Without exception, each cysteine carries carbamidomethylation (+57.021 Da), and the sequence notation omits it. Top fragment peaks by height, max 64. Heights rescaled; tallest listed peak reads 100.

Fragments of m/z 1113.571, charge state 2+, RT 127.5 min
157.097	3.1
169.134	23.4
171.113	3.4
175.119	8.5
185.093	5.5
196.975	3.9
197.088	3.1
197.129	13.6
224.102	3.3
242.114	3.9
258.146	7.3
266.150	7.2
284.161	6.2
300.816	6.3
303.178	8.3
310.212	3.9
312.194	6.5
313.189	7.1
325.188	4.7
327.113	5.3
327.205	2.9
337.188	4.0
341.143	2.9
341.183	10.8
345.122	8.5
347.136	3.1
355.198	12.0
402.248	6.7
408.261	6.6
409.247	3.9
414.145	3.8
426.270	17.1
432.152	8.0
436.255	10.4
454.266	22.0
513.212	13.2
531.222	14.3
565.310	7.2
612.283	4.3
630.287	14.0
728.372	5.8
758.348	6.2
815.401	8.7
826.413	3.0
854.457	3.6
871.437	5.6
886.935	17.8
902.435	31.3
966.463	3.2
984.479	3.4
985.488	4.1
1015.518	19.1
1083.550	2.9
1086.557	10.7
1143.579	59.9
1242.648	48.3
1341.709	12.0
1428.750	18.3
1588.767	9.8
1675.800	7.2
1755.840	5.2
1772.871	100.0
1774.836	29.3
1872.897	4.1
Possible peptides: {"LGSPVPSCSVVGAISSYYVQR": "high, 99%"}
Molecular formula: C98H156N26O31S
Cleavages seen: 19 of 20
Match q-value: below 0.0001
Residues the ladder does not order: L1-G2
Annotated peaks: 157.097 is VG internal, 169.134 is PV-CO internal, 171.113 is b(2), 175.119 is y(1), 185.093 is SP internal, 197.129 is PV internal, 224.102 is GSP-H2O internal, 242.114 is GSP internal, 258.146 is b(3), 266.150 is SPV-H2O internal, 284.161 is SPV internal, 303.178 is y(2), 327.113 is PSC-H2O internal, 327.205 is a(4), 337.188 is b(4)-H2O, 341.183 is GSPV internal, 345.122 is PSC internal, 347.136 is CSV internal, 355.198 is b(4), 402.248 is y(3), 426.270 is a(5), 432.152 is PSCS internal, 436.255 is b(5)-H2O, 454.266 is b(5), 531.222 is PSCSV internal, 565.310 is y(4), 630.287 is PSCSVV internal, 728.372 is y(5), 815.401 is y(6), 886.935 is y(16)²⁺, 902.435 is y(7), 966.463 is b(10)-H2O, 984.479 is b(10), 985.488 is b(10) M+1, 1015.518 is y(8), 1083.550 is b(11), 1086.557 is y(9), 1143.579 is y(10), 1242.648 is y(11), 1341.709 is y(12), 1428.750 is y(13), 1588.767 is y(14), 1675.800 is y(15), 1755.840 is y(16)-NH3, 1772.871 is y(16)

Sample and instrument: Sample organism: Rattus norvegicus. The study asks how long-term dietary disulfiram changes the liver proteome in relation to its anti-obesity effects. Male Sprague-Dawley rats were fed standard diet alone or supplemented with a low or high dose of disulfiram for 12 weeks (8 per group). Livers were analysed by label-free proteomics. Liver homogenized in sodium deoxycholate buffer, reduced/alkylated (TCEP, chloroacetamide), trypsin digested, SDB-RPS StageTip cleanup; nanoLC C18 120 min gradient, Q Exactive HF-X DDA top20 HCD positive mode; MaxQuant LFQ. Experimental condition: strain: Sprague-Dawley; material: liver; treatment: none (standard diet alone); dose: 0 mg/kg body weight; medium: standard diet; time: 12 weeks. Digested with trypsin. The fragmentation method was HCD.